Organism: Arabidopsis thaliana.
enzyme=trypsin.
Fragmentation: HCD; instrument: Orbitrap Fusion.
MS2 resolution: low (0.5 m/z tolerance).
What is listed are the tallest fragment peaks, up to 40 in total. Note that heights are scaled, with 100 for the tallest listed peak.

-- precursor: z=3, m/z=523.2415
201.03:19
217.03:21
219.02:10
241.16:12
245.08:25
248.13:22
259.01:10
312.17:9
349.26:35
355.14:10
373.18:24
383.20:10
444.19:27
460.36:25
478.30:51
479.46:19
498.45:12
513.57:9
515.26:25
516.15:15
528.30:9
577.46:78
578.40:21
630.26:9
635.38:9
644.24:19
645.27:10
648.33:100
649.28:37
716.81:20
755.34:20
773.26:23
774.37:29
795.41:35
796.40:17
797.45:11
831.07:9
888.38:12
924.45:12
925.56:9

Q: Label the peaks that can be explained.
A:
- y2 +TK, 248.13
- y3 +T, 349.26
- y4 +E, 478.30
- y5 +V, 577.46
- y6 +A, 648.33
- y7 +F, 795.41
- y8 +E, 924.45
- b2 +DE, 245.08
- b3 +Q, 373.18
- b4 +A, 444.19
- b5 +A, 515.26
- b6 +E, 644.24
- b7 +E, 773.26
- b3-H2O, 355.14
- b7-H2O, 755.34
- a2, 217.03
- y4 isotope, 479.46
- y5 isotope, 578.40
- b6 isotope, 645.27
- y6 isotope, 649.28
- y7 isotope, 796.40

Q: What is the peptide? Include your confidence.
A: DEQAAEEFAVETTK (99%)

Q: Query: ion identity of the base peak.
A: The peak at m/z 648.33 belongs to y6, i.e. the last 6 residues (AVETTK), charge 1+.